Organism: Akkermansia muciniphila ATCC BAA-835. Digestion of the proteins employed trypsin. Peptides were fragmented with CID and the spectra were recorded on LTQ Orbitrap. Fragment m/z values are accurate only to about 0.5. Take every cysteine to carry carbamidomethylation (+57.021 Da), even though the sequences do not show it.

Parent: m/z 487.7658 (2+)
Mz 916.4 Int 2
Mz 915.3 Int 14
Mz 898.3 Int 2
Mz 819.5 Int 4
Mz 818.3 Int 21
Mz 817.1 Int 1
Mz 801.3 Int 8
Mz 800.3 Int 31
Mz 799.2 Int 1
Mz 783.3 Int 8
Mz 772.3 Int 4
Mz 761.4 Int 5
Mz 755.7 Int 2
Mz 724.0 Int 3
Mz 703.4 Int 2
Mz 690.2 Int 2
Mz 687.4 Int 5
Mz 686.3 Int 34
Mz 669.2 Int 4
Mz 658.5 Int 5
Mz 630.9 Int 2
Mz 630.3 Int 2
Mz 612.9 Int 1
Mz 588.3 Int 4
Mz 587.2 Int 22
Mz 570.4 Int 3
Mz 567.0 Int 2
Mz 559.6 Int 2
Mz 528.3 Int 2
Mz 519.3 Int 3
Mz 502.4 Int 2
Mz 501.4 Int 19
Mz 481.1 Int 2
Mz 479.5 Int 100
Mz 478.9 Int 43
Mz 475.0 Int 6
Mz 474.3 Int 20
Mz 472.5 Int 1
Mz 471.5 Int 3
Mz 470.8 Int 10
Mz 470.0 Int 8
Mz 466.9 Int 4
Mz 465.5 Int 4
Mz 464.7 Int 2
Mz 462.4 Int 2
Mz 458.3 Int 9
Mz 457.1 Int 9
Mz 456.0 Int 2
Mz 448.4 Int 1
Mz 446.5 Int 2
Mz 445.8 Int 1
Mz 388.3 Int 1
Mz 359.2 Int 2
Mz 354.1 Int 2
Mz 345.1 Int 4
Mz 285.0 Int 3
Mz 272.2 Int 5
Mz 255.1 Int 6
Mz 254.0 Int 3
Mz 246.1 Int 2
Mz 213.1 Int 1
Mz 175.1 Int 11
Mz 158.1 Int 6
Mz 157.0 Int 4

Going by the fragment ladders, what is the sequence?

At charge 2+, a precursor m/z of 487.7658 gives a neutral mass of 973.517 Da.

The y series goes from the C-terminus, and its starting value is water plus a proton (19.018):
y1 175.1: +156.1 = R
y ion 501.4: +326.3 = a gap consistent with Y + Y
y ion 761.4: +260.0 = tentatively E + M, or F + L/I, or L/I + M(+15.99), or P + Y, order unknown
y ion 818.3: +56.9 = G
Mass difference, last y ion to MH+: 156.2 = R

b fragments, read from the N-terminus, starting with one proton (1.007):
b ion 345.1: +344.1 = a gap of unknown composition
b ion 474.3: +129.2 = E
b ion 587.2: +112.9 = L/I
b ion 686.3: +99.1 = V
b ion 800.3: +114.0 = N
Step from the final b ion to the whole peptide (MH+ - H2O): 156.2 = R

From b 345.1, y 761.4 and the neutral mass: 131.0 = M

matched_peptide = RGMELVNR; calculated_mass = 973.513 Da. The ladders do not distinguish L from I.

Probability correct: 99%
Ion assignments: 478.9: precursor-H2O(2+); 686.3: b6; 800.3: b7; 587.2: b5; 818.3: y7; 474.3: b4; 501.4: y4; 175.1: y1; 457.1: b4-NH3; 801.3: b7 isotope; 783.3: b7-NH3; 158.1: y1-NH3; 272.2: y2-NH3; 761.4: y6; 687.4: b6 isotope; 772.3: a7; 345.1: b3; 588.3: b5 isotope; 669.2: b6-NH3; 502.4: y4 isotope